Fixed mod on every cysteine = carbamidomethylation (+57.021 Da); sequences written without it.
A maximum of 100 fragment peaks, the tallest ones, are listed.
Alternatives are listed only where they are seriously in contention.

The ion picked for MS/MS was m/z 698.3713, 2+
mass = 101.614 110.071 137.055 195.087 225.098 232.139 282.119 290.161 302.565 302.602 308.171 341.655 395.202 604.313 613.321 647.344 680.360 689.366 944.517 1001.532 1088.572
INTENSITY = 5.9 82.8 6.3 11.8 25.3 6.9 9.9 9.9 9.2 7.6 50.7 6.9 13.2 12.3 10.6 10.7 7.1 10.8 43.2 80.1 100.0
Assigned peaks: 232.139 is y2+ +GR, 647.344 is y6+, 944.517 is y9+ +PTV, 1001.532 is y10+ +G, 1088.572 is y11+ +S, 613.321 is y12++ +H, 308.171 is b3+ +LGH, 395.202 is b4+ +S, 604.313 is y12-H2O++, 290.161 is b3-H2O+, 689.366 is precursor-H2O++, 195.087 is GH internal, 225.098 is HS internal, 282.119 is GHS internal, 110.071 is imm H
Sequences that fit:
1. LGHSGPTVSQTVGR	very likely
PTMs: none
Formula: C58H98N20O20
Monoisotopic mass: 1394.7266 Da
Bond coverage: 6 of 13
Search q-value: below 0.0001
Order not fixed by the main ion series: L1-G2, P6-V8, S9-V12, G13-R14

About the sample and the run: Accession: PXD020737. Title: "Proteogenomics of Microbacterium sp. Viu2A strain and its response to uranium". Species: Microbacterium sp. Sample details: strain: Viu2A. Protease: trypsin. Which instrument? Q Exactive HF.